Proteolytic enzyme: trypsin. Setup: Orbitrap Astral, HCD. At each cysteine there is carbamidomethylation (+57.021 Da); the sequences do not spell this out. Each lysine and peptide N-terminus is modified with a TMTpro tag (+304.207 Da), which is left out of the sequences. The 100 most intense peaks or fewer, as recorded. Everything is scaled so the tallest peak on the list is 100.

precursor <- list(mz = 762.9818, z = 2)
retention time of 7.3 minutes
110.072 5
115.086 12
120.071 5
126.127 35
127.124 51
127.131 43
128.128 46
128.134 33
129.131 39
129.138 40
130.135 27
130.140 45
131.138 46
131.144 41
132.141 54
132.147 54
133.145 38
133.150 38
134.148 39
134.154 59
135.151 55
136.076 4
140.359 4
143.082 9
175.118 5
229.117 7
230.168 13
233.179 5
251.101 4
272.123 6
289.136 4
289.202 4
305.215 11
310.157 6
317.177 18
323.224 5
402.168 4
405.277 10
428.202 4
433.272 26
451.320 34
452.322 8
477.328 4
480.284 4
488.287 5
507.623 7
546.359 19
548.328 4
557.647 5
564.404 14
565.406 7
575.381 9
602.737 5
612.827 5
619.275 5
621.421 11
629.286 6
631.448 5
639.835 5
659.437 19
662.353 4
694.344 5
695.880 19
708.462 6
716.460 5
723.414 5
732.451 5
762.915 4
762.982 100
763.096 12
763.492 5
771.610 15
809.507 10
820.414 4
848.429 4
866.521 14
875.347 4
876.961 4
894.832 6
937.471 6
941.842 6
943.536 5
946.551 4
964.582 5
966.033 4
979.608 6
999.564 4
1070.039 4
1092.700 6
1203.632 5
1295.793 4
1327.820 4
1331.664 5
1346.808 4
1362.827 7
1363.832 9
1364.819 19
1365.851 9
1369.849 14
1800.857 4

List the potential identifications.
{"GALLGTSGLK": "firm, 99%"}

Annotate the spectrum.
762.982: p²⁺
134.154: tag reporter
135.151: tag reporter
132.147: tag reporter
132.141: tag reporter
127.124: tag reporter
128.128: tag reporter
131.138: tag reporter
130.140: tag reporter
127.131: tag reporter
131.144: tag reporter
129.138: tag reporter
129.131: tag reporter
134.148: tag reporter
133.145: tag reporter
133.150: tag reporter
126.127: tag reporter
451.320: y1
128.134: tag reporter
130.135: tag reporter
433.272: b2
659.437: b4
546.359: b3
866.521: y6
564.404: y2
305.215: intact tag
621.421: y3
405.277: a2
809.507: y5
452.322: y1+i
565.406: y2+i
708.462: y4
1092.700: y8
979.608: y7
716.460: b5
631.448: a4
943.536: b8-H2O

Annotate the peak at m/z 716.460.
The signal at m/z 716.460 is annotated b5: the first 5 residues (GALLG), charge 1+.

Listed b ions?
b2, b3, b4 and b5.

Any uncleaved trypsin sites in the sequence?
None present.

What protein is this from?
Death-associated protein kinase 3 (DAPK3, O43293), residues 401 to 410.